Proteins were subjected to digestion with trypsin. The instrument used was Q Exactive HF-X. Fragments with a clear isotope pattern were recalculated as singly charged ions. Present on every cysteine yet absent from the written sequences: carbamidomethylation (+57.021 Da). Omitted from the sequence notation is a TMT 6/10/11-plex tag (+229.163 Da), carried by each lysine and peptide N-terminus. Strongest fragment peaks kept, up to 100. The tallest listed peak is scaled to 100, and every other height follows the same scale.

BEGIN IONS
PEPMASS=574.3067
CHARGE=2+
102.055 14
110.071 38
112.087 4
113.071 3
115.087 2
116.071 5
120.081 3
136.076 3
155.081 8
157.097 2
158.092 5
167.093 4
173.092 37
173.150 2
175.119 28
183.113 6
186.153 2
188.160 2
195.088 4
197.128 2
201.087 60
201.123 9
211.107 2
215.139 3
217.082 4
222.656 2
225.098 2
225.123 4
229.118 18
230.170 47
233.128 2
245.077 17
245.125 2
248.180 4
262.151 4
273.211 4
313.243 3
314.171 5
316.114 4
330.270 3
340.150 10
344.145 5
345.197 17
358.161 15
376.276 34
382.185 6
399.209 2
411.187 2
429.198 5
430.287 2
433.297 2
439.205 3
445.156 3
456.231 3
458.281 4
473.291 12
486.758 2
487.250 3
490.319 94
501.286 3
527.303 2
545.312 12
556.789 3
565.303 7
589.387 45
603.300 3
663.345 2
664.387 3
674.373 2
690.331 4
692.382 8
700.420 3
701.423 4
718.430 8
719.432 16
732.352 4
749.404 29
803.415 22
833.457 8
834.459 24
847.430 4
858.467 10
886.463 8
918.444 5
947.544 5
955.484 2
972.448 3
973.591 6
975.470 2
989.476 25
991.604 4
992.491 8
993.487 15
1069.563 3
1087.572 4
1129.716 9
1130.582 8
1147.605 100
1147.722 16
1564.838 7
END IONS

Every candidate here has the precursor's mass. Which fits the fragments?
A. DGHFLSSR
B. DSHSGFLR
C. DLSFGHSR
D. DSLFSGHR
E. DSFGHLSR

C
Looking at matched b and y ions, we get 6 for A, 4 for B, 14 for C, 8 for D and 6 for E.

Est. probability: 0.99
Peak assignments: 175.119 (y_1) | 262.151 (y_2) | 399.209 (y_3) | 456.231 (y_4) | 603.300 (y_5) | 690.331 (y_6) | 803.415 (y_7) | 345.197 (b_1) | 458.281 (b_2) | 545.312 (b_3) | 692.382 (b_4) | 749.404 (b_5) | 886.463 (b_6) | 487.250 (b_7++) | 158.092 (y_1-NH3) | 245.125 (y_2-NH3) | 382.185 (y_3-NH3) | 439.205 (y_4-NH3) | 527.303 (b_3-H2O) | 674.373 (b_4-H2O) | 955.484 (b_7-H2O) | 430.287 (a_2) | 664.387 (a_4) | 858.467 (a_6) | 565.303 (p-H2O++) | 1147.605 (p) | 110.071 (imm(H)) | 112.087 (imm(R-NH3)) | 120.081 (imm(F)) | 230.170 (intact tag)